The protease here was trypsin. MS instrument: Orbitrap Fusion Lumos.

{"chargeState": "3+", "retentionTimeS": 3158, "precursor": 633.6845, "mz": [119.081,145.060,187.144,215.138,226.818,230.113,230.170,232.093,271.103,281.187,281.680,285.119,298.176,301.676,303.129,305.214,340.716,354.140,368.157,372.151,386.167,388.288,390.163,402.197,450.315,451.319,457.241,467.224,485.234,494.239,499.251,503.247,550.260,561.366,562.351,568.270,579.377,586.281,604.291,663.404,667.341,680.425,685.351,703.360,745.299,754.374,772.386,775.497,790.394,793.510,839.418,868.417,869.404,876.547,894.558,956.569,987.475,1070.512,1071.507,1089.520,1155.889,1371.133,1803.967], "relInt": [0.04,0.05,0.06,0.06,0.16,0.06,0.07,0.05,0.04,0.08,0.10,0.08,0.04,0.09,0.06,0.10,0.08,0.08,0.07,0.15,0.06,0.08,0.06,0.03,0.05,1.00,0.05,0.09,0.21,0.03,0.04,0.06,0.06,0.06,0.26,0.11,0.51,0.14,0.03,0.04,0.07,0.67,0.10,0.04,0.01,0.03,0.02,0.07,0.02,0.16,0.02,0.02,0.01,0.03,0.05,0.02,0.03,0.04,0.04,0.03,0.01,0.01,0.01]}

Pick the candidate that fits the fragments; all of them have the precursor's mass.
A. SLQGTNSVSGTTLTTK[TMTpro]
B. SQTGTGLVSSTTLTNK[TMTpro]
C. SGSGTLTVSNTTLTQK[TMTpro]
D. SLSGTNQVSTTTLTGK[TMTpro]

C
Ion types: b and y; matched: 1 for A, 1 for B, 13 for C and 1 for D.

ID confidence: 99%
Fragment ions: 451.319 -> y1; 579.377 -> y2; 680.425 -> y3; 340.716 -> y3 2+; 793.510 -> y4; 894.558 -> y5; 145.060 -> b2; 232.093 -> b3; 390.163 -> b5; 503.247 -> b6; 604.291 -> b7; 703.360 -> b8; 790.394 -> b9; 561.366 -> y2-H2O; 562.351 -> y2-NH3; 281.680 -> y2-NH3 2+; 663.404 -> y3-NH3; 775.497 -> y4-H2O; 876.547 -> y5-H2O; 271.103 -> b4-H2O; 372.151 -> b5-H2O; 485.234 -> b6-H2O; 586.281 -> b7-H2O; 685.351 -> b8-H2O; 772.386 -> b9-H2O; 987.475 -> b11-H2O; 187.144 -> int. TL-CO; 215.138 -> int. TL; 230.113 -> int. TQ; 285.119 -> int. SNT-H2O; 303.129 -> int. SNT; 402.197 -> int. TVSN; 305.214 -> tag ion